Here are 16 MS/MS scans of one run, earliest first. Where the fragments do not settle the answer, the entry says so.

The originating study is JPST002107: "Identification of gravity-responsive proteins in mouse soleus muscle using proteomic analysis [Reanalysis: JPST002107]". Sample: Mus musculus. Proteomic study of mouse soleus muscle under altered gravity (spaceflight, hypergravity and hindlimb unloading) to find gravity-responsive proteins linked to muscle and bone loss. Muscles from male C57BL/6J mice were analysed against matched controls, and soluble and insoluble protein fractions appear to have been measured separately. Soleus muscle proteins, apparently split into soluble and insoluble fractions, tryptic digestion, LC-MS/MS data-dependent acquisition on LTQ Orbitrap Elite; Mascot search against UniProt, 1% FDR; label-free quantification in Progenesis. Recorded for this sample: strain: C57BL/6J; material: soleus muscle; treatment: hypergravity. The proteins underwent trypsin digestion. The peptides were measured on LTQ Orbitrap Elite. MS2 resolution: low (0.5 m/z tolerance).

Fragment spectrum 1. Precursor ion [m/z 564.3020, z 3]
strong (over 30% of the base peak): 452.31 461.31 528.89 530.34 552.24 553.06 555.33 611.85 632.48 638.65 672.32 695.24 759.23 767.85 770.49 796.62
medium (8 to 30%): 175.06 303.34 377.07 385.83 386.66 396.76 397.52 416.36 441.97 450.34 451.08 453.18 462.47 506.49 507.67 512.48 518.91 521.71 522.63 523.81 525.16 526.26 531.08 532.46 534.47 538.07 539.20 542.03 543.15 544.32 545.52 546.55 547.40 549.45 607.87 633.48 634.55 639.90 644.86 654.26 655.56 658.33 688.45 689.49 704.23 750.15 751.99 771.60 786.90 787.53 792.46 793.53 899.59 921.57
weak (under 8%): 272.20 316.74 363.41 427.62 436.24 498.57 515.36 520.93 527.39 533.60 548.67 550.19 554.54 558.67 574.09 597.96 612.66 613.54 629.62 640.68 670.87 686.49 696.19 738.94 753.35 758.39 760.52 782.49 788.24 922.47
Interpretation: SSKLC(cam)TQVQAVE(cam)KR (long shot, 25%) / SSKLC(cam)TQVQAVEK(cam)R (long shot, 25%) / other (toss-up, 50%)
Localization is not certain.
Annotation (top candidate):
y6: 787.53
y10 2+: 638.65
b4: 416.36
b10 2+: 552.24
y1 or b2: 175.06
y2 or b3: 303.34
y12 3+ or b13 3+: 506.49
y11 2+ or b12 2+: 695.24
y12 2+ or b13 2+: 759.23

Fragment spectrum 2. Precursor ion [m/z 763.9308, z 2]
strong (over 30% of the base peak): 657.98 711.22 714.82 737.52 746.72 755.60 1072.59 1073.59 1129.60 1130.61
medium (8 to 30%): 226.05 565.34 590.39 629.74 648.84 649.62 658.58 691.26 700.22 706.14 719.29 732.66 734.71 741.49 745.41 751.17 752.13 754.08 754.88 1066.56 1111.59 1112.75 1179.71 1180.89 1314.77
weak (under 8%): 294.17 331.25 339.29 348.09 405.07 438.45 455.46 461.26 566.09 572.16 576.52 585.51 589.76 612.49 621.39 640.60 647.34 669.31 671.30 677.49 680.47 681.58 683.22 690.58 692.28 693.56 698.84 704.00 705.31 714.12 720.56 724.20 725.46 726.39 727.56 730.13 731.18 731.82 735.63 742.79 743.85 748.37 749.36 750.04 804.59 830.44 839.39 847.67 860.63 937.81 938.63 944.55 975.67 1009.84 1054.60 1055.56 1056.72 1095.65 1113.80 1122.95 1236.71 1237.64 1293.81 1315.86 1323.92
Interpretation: VLGK(cam)PKQEELNSK (toss-up, 60%) / VLGKPK(cam)QEELNSK (long shot, 10%) / other (long shot, 30%)
Localization is not certain.
Annotation (top candidate):
y3 +NSK: 348.09
y4 +L: 461.26
y5 +E: 590.39
y6 +E: 719.29
y8 +KQ: 975.67
y9 +P: 1072.59
y10 2+ +K(cam): 629.74
y11 +G: 1314.77
y11 2+: 657.98
y12 2+ +L: 714.82
b4: 455.46
b6 +PK: 680.47
b9 +QEE: 1066.56
b10 +L: 1179.71
b11 +N: 1293.81
y3-NH3: 331.25
y7-NH3: 830.44
y9-H2O: 1054.60
y11-H2O 2+: 648.84
y9 13C: 1073.59
b10 13C: 1180.89
y11 13C: 1315.86

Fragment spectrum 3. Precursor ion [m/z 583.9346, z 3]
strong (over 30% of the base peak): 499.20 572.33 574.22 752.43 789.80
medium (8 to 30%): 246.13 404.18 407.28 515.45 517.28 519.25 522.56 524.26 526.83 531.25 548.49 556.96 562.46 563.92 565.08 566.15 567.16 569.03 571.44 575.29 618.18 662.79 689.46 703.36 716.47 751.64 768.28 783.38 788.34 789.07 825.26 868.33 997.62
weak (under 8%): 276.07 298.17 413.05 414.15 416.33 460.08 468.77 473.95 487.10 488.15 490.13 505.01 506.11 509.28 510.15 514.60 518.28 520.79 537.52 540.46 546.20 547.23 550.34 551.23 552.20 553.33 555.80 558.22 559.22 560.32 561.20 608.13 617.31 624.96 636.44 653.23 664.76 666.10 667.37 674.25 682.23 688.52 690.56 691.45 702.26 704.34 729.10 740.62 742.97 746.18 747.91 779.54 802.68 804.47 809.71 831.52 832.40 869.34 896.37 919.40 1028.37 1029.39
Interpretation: SSSRAEAN(deam)DQDAIQEK (very likely, 85%) / other (long shot, 15%)
Molecular formula: C68H112N22O32 | Order taken from the database: S3-E6, D11-A12, E15-K16
Annotation:
y2 +EK: 276.07
y3 +Q: 404.18
y4 +I: 517.28
y6 +DA: 703.36
y7 +Q: 831.52
y9 2+ +N(deam)D: 531.25
y14 2+: 788.34
b6: 618.18
b7 +A: 689.46
b8 +N(deam): 804.47
b9 +D: 919.40
b10 2+ +Q: 524.26
y4-H2O: 499.20
b10-H2O 2+: 515.45
y4 13C: 518.28
b7 13C: 690.56
y6 13C: 704.34
y7 13C: 832.40

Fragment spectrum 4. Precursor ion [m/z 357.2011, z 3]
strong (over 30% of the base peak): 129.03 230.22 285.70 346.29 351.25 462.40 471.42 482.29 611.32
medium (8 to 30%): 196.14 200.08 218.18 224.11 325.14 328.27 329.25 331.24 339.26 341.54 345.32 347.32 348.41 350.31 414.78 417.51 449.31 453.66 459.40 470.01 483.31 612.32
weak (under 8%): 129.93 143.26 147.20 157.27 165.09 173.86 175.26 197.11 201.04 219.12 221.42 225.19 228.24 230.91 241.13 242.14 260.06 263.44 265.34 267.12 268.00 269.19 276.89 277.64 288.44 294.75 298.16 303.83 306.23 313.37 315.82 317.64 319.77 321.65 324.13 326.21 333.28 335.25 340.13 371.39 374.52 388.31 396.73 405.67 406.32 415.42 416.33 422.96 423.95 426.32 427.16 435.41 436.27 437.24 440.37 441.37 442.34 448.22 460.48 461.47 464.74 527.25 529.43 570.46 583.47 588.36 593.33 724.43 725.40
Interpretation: QLEEE(-h2o)IKAK (toss-up, 50%) / QLEE(-h2o)EIKAK (long shot, 30%) / QLE(-h2o)EEIKAK (long shot, 5%)
Localization is not certain.
Annotation (top candidate):
y1 +K: 147.20
y2 +A: 218.18
y3 +K: 346.29
y4 +I: 459.40
y4 2+: 230.22
y5 +E(-h2o): 570.46
y5 2+: 285.70
y6 2+ +E: 350.31
y7 2+ +E: 414.78
y8 2+ +L: 471.42
b5: 611.32
b6 +I: 724.43
b8 2+ +KA: 462.40
y1-H2O: 129.03
y3-H2O: 328.27
b2-H2O: 224.11
p-H2O 3+: 351.25
y4 13C: 460.48
b5 13C: 612.32
b6 13C: 725.40

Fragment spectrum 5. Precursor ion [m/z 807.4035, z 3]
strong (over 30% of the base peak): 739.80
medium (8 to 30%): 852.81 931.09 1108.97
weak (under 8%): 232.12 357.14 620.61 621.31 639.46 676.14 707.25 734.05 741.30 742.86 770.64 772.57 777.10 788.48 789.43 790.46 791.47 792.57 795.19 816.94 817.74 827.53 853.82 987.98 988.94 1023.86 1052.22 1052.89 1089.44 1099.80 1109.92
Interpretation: GFP(ox)GADGVAGPKGPSGERGAP(ox)GPAGPK (long shot, 35%) / other (likely, 65%)
Annotation:
y7: 639.46
y18 2+: 816.94
y19 2+ +A: 852.81
y22 2+ +DGV: 987.98
y25 2+ +P(ox)GA: 1108.97
b4-H2O: 357.14
y25 3+ or y16 2+: 739.80

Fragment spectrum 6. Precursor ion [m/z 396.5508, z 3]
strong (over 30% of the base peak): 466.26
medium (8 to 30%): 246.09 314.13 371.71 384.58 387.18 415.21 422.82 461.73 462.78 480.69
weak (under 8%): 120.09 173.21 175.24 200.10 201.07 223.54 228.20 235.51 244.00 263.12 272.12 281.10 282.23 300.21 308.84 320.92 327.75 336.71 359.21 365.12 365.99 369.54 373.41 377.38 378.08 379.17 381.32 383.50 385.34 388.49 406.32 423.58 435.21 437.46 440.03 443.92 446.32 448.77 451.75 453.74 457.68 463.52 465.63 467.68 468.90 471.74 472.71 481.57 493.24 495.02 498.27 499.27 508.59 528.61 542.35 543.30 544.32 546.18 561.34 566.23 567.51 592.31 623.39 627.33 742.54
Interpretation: unidentified

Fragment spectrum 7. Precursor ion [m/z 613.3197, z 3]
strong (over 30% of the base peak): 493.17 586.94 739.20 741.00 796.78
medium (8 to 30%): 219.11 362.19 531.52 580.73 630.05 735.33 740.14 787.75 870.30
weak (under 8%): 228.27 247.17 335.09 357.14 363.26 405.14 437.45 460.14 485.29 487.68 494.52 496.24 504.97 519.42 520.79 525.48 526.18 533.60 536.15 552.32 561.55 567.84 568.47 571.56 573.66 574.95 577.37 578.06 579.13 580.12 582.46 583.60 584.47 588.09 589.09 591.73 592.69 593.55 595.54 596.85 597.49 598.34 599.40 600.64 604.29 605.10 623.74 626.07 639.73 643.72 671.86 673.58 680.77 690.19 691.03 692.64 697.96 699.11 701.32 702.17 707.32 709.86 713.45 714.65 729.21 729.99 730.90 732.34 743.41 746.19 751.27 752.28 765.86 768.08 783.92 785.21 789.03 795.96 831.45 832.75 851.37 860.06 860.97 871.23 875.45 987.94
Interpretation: VFDPEGK(cam)GSLKADYVR (toss-up, 45%) / VFDPEGKGSLK(cam)ADYVR (long shot, 15%) / VFDPE(cam)GKGSLKADYVR (long shot, 10%) / other (long shot, 30%)
Localization is not certain.
Annotation (top candidate):
y3 +YVR: 437.45
y11 2+: 626.07
y13 2+ +PE: 739.20
y13 3+: 493.17
y14 2+ +D: 796.78
y14 3+: 531.52
y15 2+ +F: 870.30
y15 3+: 580.73
b2 +VF: 247.17
b3 +D: 362.19
b13 2+: 701.32
a2 or y3 2+: 219.11
y14-H2O 2+ or y14-NH3 2+: 787.75
b3 13C: 363.26

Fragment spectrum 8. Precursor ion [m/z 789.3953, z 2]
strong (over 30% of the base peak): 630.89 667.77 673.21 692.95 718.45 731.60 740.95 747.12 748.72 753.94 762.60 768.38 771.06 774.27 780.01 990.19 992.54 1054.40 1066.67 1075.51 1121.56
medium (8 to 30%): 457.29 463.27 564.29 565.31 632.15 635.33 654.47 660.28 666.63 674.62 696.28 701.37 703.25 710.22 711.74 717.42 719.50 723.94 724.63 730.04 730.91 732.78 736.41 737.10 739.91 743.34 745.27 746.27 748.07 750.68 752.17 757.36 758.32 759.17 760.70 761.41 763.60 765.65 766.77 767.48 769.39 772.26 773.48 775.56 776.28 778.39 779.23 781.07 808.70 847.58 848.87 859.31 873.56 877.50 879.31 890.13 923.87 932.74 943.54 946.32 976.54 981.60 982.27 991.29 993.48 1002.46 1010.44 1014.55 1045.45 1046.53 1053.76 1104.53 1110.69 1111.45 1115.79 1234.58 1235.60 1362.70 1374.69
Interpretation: SKQLEDELATM(cam)QK (toss-up, 55%) / SKQLEDELATMQK(cam) (long shot, 20%) / other (long shot, 25%)
Localization is not certain.
Annotation (top candidate):
y3 +M(cam)QK: 463.27
y4 +T: 564.29
y5 +A: 635.33
y7 +EL: 877.50
y8 +D: 992.54
y9 +E: 1121.56
y10 +L: 1234.58
y11 +Q: 1362.70
b4: 457.29
b6 +ED: 701.37
b8 +EL: 943.54
b9 +A: 1014.55
y9-NH3: 1104.53
y8 13C: 993.48
y10 13C: 1235.60

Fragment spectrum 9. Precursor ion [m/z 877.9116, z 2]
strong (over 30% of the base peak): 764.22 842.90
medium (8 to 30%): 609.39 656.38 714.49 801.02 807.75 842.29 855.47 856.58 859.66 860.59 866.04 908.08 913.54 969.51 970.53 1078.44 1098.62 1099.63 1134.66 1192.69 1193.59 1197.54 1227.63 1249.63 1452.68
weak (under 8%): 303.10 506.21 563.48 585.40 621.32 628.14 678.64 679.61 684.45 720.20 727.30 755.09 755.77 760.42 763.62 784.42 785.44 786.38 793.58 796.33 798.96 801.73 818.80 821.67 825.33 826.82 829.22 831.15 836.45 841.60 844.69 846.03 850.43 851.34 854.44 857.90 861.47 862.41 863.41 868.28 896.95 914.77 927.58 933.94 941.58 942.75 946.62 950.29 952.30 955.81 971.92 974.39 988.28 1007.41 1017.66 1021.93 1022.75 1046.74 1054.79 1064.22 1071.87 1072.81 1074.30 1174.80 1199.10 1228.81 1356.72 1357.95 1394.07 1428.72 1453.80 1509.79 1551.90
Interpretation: unknown

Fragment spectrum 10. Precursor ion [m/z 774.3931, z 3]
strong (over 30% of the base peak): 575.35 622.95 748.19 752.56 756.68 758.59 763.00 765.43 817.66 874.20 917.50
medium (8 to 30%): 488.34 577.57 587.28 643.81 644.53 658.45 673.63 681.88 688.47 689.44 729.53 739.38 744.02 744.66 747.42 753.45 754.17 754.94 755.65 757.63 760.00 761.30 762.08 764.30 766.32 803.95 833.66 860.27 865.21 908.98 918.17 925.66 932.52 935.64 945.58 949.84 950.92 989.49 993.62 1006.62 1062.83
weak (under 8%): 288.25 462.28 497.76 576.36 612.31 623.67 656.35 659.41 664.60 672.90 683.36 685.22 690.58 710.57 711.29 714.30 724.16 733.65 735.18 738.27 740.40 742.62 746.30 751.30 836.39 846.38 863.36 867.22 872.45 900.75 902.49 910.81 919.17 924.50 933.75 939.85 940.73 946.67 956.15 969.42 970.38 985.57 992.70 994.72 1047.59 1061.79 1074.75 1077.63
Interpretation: (cam)-VAGHPDVVINNAAGNFISPSER (long shot, 30%) / VAGH(cam)PDVVINNAAGNFISPSER (long shot, 20%) / VAGHPD(cam)VVINNAAGNFISPSER (long shot, 15%) / other (long shot, 35%)
Localization is not certain.
Annotation (top candidate):
y4: 488.34
y5 +S: 575.35
y6 +I: 688.47
y9 +GNF: 1006.62
y10 +A: 1077.63
y18 2+: 950.92
y20 2+ +GH: 1047.59
b9: 945.58
b11 2+ +NN: 587.28
b12 2+ +A: 622.95
b13 2+ +A: 658.45
b15 2+ +GN: 744.02
b16 2+ +F: 817.66
b17 2+ +I: 874.20
b18 2+ +S: 917.50
y8-NH3: 932.52
y9-NH3: 989.49
b17-H2O 2+: 865.21
y5 13C: 576.36
b9 13C: 946.67

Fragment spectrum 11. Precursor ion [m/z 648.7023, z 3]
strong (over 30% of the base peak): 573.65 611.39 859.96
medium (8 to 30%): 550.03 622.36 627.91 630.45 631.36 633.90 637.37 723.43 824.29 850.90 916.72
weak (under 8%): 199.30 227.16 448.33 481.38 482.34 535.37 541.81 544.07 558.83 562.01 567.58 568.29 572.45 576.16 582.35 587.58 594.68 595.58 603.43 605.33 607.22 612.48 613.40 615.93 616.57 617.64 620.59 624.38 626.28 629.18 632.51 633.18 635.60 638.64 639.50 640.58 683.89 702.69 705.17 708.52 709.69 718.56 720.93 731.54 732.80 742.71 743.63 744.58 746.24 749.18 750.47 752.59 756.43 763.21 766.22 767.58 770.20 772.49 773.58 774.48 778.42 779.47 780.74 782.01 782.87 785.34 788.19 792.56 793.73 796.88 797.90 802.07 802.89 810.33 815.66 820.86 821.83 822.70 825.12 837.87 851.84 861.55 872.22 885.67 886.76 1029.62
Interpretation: ILASDK(cam)PYILAEELRR (toss-up, 55%) / ILASD(cam)KPYILAEELRR (long shot, 10%) / ILASDKPYILAEE(cam)LRR (long shot, 10%) / other (long shot, 25%)
Localization is not certain.
Annotation (top candidate):
y10 2+: 630.45
y13 2+ +SDK(cam): 824.29
y13 3+: 550.03
y14 2+ +A: 859.96
y15 3+ +L: 611.39
b2 +IL: 227.16
b11 2+: 622.36
y14 3+ or y4: 573.65
y14-H2O 2+ or y14-NH3 2+: 850.90

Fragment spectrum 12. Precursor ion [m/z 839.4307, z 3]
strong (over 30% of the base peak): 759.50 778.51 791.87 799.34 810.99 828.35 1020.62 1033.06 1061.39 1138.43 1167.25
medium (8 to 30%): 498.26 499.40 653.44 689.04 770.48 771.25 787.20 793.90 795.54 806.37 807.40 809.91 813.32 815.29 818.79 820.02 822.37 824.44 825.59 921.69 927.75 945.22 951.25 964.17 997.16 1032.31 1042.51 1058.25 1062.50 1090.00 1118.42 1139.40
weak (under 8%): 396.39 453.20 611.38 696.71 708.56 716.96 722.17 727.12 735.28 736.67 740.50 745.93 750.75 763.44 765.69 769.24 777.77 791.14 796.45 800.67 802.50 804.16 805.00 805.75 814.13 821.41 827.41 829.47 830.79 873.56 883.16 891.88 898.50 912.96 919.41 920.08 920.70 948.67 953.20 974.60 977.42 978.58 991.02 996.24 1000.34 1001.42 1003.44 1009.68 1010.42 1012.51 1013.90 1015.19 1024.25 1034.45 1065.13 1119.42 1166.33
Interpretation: SPPNPE(cam)NIAPGYSGPLKEIPPER (long shot, 20%) / (cam)-SPPNPENIAPGYSGPLKEIPPER (long shot, 10%) / other (likely, 70%)
Localization is not certain.
Annotation (top candidate):
y4: 498.26
y5 +I: 611.38
y6 +E: 740.50
y14 2+: 770.48
y15 2+ +A: 806.37
y19 2+: 1061.39
y20 2+ +N: 1118.42
y21 3+ +P: 778.51
b9: 977.42
b15-H2O 2+: 759.50
y4 13C: 499.40

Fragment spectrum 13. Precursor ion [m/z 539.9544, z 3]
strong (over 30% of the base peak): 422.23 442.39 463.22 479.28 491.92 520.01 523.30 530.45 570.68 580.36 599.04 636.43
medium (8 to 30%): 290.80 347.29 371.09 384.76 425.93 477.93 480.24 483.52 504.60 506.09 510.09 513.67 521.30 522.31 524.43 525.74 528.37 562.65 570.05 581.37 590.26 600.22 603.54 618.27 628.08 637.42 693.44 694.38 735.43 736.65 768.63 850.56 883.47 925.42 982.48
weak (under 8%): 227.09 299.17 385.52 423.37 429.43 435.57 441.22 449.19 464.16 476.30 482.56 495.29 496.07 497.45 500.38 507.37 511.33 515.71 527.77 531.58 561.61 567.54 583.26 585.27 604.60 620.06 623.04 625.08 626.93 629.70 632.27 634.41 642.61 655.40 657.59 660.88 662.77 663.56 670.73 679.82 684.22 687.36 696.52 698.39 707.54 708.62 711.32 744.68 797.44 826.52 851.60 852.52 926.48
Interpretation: LK(cam)GADPEDVITGAFK (long shot, 25%) / (cam)-LKGADPEDVITGAFK (long shot, 20%) / LKGADPE(cam)DVITGAFK (long shot, 10%) / LKGAD(cam)PEDVITGAFK (long shot, 10%) / other (long shot, 35%)
Localization is not certain.
Annotation (top candidate):
y4: 422.23
y5 +T: 523.30
y6 +I: 636.43
y7 +V: 735.43
y8 +D: 850.56
y8 2+: 425.93
b2 +LK(cam): 299.17
b7 2+: 384.76
b8 +D: 883.47
b8 2+: 442.39
b9 +V: 982.48
b9 2+: 491.92
b11 2+ +IT: 599.04
y3-H2O: 347.29
y4 13C: 423.37
y5 13C: 524.43
y6 13C: 637.42
y8 13C: 851.60

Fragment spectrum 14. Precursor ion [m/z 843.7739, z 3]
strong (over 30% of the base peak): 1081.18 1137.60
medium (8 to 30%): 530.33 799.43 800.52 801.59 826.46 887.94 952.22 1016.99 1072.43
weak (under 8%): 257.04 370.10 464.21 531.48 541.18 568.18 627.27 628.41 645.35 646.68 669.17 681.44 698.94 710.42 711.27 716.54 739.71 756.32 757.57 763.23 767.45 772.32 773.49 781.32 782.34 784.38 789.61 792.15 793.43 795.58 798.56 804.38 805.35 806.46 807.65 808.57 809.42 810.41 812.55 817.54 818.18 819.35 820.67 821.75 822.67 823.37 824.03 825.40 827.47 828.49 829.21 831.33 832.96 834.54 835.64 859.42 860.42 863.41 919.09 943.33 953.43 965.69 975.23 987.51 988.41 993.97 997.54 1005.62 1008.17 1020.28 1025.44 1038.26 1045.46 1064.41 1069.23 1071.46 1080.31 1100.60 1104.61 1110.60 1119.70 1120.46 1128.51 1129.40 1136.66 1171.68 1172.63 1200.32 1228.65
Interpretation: (cam)-AKLQEEIQLREEAENNLAAFR (toss-up, 45%) / AK(cam)LQEEIQLREEAENNLAAFR (long shot, 25%) / other (long shot, 30%)
Localization is not certain.
Annotation (top candidate):
y4: 464.21
y7 +NNL: 805.35
y9 +AE: 1005.62
y12 2+ +REE: 710.42
y15 2+ +IQL: 887.94
y16 2+ +E: 952.22
y17 2+ +E: 1016.99
b5: 627.27
b8 +EIQ: 997.54
b9 +L: 1110.60
b13 2+: 798.56
y9-H2O: 987.51
y7 13C: 806.46
y9-H2O 13C: 988.41

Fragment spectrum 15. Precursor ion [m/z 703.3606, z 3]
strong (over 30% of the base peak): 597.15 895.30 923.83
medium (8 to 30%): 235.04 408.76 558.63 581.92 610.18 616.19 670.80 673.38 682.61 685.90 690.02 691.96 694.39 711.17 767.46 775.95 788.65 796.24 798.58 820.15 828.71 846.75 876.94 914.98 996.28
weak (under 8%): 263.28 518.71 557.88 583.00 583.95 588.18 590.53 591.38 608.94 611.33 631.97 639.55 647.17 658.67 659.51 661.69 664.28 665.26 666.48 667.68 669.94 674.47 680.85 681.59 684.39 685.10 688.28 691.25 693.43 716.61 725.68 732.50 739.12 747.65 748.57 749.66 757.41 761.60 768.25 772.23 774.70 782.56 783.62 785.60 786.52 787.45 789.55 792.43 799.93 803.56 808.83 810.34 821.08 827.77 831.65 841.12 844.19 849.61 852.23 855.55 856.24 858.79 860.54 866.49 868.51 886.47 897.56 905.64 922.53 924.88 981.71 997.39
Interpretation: unidentified

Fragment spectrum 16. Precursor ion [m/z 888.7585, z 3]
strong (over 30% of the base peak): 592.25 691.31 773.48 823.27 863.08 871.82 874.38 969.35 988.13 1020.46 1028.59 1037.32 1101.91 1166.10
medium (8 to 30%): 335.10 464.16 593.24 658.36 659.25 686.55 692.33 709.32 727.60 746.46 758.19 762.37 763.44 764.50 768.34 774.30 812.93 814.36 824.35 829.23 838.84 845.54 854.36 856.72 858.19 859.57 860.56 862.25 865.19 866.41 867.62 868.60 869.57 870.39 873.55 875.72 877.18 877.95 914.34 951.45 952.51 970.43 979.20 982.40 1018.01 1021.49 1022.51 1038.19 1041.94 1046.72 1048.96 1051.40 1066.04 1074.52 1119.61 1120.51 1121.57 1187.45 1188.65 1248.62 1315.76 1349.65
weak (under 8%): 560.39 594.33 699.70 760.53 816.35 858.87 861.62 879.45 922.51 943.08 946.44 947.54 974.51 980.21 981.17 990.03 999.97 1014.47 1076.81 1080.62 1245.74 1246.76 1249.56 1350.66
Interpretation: (cam)-KKMDADLSQLQTEVEEAVQEC(cam)R (long shot, 20%) / KK(cam)MDADLSQLQTEVEEAVQEC(cam)R (long shot, 15%) / K(cam)KMDADLSQLQTEVEEAVQEC(cam)R (long shot, 15%) / KKMDAD(cam)LSQLQTEVEEAVQEC(cam)R (long shot, 10%) / other (toss-up, 40%)
Localization is not certain.
Annotation (top candidate):
y2 +C(cam)R: 335.10
y3 +E: 464.16
y4 +Q: 592.25
y5 +V: 691.31
y6 +A: 762.37
y8 +EE: 1020.46
y9 +V: 1119.61
y10 +E: 1248.62
y11 +T: 1349.65
b6: 746.46
b8 +LS: 946.44
b9 +Q: 1074.52
b11 +LQ: 1315.76
b11 2+: 658.36
b12 2+ +T: 709.32
b13 2+ +E: 773.48
b14 2+ +V: 823.27
b18 2+: 1037.32
b21 2+ +QEC(cam): 1245.74
y7-NH3: 874.38
b16-H2O 2+: 943.08
y4 13C: 593.24
y5 13C: 692.33
y6 13C: 763.44
y8 13C: 1021.49
y9 13C: 1120.51
y10 13C: 1249.56
y11 13C: 1350.66